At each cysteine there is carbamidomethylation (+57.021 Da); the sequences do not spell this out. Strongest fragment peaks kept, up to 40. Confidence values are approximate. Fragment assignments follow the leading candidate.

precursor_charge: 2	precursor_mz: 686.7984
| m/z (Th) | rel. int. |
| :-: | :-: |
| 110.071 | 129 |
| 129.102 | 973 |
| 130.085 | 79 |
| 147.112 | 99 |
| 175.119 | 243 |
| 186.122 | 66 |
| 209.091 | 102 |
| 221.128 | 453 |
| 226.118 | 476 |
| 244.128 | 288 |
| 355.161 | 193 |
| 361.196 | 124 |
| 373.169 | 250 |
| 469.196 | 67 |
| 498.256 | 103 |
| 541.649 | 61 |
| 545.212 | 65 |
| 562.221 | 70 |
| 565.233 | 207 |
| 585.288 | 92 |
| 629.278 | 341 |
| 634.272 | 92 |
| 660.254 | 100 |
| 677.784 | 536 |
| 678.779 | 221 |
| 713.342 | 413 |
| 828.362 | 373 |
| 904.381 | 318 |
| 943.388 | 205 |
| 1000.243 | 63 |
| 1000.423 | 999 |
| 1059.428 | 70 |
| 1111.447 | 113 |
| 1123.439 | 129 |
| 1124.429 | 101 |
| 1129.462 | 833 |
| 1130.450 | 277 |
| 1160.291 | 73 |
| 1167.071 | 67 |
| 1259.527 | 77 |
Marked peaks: 175.119 y(1), 361.196 y(2), 498.256 y(3), 585.288 y(4), 713.342 y(5), 828.362 y(6), 943.388 y(7), 1000.423 y(8), 1129.462 y(9), 565.233 y(9) 2+, 629.278 y(10) 2+, 244.128 b(2), 373.169 b(3), 545.212 b(5), 660.254 b(6), 1111.447 y(9)-H2O, 226.118 b(2)-H2O, 355.161 b(3)-H2O, 677.784 p-H2O 2+, 110.071 immonium H
Candidates, best first:
#1 DKEGDDQSHWR (prob. 99%)
Modified residues: none
Chemical formula: C56H81N19O22
Calculated mass: 1371.5804 Da
Precursor error: +1.4 ppm
Protein match: Carbonic anhydrase 9 (CA9, Q16790)
Residues: 132-142
Species: Homo sapiens

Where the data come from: The specimen is from Homo sapiens. The sample: fraction: 01. Proteins were digested with trypsin. Fragmentation was done with HCD.